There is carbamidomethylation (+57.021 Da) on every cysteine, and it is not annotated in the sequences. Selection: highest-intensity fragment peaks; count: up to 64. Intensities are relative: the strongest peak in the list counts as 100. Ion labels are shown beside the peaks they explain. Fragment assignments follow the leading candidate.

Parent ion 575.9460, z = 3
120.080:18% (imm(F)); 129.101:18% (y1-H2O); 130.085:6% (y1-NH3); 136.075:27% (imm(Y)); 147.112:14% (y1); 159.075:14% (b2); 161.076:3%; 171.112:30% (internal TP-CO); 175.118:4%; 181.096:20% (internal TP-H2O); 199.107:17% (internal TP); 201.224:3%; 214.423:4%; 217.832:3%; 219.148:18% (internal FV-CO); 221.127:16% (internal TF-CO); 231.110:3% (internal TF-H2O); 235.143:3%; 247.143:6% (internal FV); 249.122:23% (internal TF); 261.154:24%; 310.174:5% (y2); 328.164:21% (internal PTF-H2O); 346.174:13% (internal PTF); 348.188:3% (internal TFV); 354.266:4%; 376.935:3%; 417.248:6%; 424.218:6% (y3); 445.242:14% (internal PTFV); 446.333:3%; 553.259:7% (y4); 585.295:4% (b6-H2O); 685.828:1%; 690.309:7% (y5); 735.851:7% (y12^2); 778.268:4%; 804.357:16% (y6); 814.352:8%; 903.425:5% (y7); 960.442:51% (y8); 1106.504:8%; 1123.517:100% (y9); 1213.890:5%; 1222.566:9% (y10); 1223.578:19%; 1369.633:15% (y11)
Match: GTPTFVYGVNHENYK
Estimated probability: 99%
Not ruled out: nothing close
Molecular formula: C79H112N20O24; Calculated mass: 1724.8158 Da; Intensity explained: 83%; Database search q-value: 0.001; Observed mass: 1724.816 Da; Residues the ladder does not order: G1-T2

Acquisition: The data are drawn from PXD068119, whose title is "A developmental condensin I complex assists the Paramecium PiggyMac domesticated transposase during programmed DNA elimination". organism=Paramecium tetraurelia. The proteins had been digested by trypsin. Spectrometer: timsTOF Pro 2.